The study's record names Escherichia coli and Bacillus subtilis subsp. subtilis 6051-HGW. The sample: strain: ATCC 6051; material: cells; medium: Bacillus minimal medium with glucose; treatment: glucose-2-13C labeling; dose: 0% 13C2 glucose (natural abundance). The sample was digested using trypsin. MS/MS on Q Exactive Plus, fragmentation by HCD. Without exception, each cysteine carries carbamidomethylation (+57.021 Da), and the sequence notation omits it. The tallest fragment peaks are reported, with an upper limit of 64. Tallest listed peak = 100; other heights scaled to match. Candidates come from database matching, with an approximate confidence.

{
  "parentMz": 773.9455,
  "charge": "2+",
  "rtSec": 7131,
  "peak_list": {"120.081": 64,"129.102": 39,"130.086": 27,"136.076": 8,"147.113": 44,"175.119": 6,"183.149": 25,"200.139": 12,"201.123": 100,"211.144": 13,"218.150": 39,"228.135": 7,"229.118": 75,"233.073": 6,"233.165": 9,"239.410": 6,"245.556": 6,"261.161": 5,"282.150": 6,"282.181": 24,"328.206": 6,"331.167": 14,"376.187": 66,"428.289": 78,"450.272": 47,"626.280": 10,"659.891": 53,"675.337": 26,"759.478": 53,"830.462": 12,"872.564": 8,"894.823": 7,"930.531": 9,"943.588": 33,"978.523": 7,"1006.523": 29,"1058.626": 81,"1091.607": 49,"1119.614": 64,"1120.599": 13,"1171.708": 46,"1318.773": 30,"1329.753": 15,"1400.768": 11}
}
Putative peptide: no reliable match
Observed mass: 1545.876 Da